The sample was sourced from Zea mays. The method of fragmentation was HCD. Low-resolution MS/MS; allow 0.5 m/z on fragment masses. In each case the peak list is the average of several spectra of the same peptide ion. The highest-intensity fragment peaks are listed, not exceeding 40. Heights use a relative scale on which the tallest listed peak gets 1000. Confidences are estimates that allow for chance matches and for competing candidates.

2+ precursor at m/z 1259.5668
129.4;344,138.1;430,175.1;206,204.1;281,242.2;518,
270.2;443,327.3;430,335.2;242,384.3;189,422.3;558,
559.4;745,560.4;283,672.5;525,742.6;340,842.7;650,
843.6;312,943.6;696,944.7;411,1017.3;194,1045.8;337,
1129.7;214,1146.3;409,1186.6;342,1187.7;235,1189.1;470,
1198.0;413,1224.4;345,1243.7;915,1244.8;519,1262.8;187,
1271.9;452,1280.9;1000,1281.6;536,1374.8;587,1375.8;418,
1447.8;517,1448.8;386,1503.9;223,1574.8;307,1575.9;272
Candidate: AGVGGSGGGGGDDAEMGGWTGLLHSSTK
Estimated confidence: confident
Mods: none; Chemical formula: C103H160N32O40S; Monoisotopic mass: 2517.1190 Da; Order taken from the database: G2-V3, G4-S6, G8-D13, G21-L22, S26-K28
Explained peaks:
335.2,y3
422.3,y4
559.4,y5
560.4,y5 isotope
672.5,y6
842.7,y8
843.6,y8 isotope
943.6,y9
944.7,y9 isotope
1017.3,y21 2+
1045.8,y22 2+
1129.7,y10
1146.3,y25 2+
1186.6,y11 or b27 2+
1224.4,y27 2+
1243.7,y12
1244.8,y12 isotope
1374.8,y13
1375.8,y13 isotope
1503.9,y14
1574.8,y15
1575.9,y15 isotope